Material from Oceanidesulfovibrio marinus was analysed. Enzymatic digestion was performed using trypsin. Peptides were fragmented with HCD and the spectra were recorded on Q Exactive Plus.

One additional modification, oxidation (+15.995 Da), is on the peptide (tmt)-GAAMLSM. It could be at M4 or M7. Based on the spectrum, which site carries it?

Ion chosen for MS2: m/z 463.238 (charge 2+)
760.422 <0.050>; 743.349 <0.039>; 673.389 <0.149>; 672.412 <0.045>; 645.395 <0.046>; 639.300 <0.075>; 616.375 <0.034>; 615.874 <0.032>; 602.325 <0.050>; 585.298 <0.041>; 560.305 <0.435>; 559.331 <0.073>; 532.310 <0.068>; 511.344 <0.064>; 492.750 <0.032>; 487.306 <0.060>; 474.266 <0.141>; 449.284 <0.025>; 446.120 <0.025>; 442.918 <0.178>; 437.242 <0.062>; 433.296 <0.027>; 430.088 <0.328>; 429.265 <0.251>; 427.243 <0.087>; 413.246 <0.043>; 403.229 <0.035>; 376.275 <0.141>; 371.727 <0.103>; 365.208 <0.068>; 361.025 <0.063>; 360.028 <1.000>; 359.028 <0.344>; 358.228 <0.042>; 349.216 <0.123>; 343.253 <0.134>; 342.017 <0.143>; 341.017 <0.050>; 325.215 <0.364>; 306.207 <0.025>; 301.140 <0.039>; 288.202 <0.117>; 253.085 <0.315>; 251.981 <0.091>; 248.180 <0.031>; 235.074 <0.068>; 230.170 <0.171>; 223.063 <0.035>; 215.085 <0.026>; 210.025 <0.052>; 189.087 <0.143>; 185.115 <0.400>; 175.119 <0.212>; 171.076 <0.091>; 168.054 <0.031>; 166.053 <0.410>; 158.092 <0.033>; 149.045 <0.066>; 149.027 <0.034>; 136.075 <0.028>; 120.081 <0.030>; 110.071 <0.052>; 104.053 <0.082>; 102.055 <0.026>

M7 is the site: (tmt)-GAAMLSM(ox). The fragment evidence, y1 at 166.053, y2 at 253.085 and b4 at 560.305, agrees with M7 but not with M4.

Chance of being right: 0.99
Fragment ions: 102.055 = y1-64 | 104.053 = M immonium | 166.053 = y1 | 189.087 = y2-64 | 230.170 = whole tag | 235.074 = y2-18 | 253.085 = y2 | 358.228 = b2 | 429.265 = b3 | 532.310 = a4 | 560.305 = b4 | 645.395 = a5 | 673.389 = b5 | 760.422 = b6